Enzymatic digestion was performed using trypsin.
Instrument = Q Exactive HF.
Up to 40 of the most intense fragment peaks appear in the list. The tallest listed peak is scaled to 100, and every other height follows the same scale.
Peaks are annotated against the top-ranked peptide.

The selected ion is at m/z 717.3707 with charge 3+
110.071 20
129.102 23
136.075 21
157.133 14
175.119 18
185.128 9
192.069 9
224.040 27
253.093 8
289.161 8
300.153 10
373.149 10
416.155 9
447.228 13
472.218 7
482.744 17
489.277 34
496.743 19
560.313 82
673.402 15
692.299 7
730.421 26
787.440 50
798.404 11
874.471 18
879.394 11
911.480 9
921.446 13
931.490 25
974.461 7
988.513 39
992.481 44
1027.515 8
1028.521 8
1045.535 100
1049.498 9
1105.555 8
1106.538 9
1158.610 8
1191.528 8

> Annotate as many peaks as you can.
* 175.119 = y1 +R
* 289.161 = y2 +N
* 489.277 = y4 +SI
* 560.313 = y5 +A
* 673.402 = y6 +I
* 730.421 = y7 +G
* 787.440 = y8 +G
* 874.471 = y9 +S
* 931.490 = y10 +G
* 988.513 = y11 +G
* 1045.535 = y12 +G
* 1158.610 = y13 +I
* 921.446 = b7
* 992.481 = b8 +A
* 496.743 = b8²⁺
* 1105.555 = b9 +I
* 1027.515 = y12-H2O
* 974.461 = b8-H2O
* 157.133 = internal LA-CO
* 185.128 = internal LA
* 416.155 = internal HYD
* 110.071 = immonium H
* 136.075 = immonium Y
* 1028.521 = y12-H2O isotope

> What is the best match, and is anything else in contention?
TKHYDYLAIGGGSGGIASINR
ID confidence: 98%